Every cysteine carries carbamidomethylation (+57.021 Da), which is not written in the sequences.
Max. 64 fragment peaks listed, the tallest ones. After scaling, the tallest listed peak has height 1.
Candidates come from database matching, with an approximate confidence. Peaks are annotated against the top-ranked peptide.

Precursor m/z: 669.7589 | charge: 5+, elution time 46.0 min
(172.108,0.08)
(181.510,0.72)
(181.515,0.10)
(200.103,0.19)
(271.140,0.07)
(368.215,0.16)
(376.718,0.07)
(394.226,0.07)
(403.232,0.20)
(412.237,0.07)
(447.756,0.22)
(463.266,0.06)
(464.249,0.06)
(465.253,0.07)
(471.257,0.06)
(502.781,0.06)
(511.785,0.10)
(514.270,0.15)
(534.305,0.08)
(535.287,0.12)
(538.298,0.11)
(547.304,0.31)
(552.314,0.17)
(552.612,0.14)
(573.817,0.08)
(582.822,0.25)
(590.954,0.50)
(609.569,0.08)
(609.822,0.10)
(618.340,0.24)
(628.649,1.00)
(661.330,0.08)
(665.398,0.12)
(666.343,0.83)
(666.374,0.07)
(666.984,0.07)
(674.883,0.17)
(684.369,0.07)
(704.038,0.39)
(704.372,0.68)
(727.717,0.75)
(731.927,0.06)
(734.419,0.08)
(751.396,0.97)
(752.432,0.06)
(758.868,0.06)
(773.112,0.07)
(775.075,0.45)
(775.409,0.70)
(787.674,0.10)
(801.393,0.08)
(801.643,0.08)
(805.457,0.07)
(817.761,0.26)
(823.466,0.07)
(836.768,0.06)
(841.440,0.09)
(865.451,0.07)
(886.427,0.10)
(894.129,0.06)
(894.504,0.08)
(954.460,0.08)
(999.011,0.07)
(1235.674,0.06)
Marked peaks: {"y16+++": 514.270, "y17+++": 552.612, "y18+++": 590.954, "y19+++": 628.649, "y20++": 999.011, "y20+++": 666.343, "y21+++": 704.038, "y22+++": 727.717, "y23+++": 751.396, "y24+++": 775.075, "y25+++": 817.761, "y26+++": 841.440, "y28+++": 894.129, "b2": 200.103, "b6": 552.314, "b7": 665.398, "b8": 752.432, "b9": 823.466, "b10": 894.504, "b14": 1235.674, "b5-H2O": 463.266, "b5-NH3": 464.249, "b6-H2O": 534.305, "b6-NH3": 535.287, "b8-H2O": 734.419, "b9-H2O": 805.457, "a2": 172.108, "int. AAQ": 271.140, "y21+++ 13C": 704.372, "y24+++ 13C": 775.409}
Top candidate: QAPLAALSAAQAAALLLDDSAAGRPGSPSSRPASR
Conf.: 90%
PTMs: none
Calculated mass: 3343.7597 Da
Precursor error: -0.5 ppm
Explained intensity: 66%
Cleavages seen: 15 of 34
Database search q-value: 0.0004
Taxon: Chlamydomonas reinhardtii
Neutral mass: 3343.758 Da
Order not shown by the fragments: Q1-A2, P3-A6, S20-R35

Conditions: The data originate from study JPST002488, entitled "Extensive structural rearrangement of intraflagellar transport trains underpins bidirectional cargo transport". The sample was sourced from Chlamydomonas reinhardtii. The protein sample was treated with trypsin for digestion. What were the spectra measured on? Orbitrap Eclipse.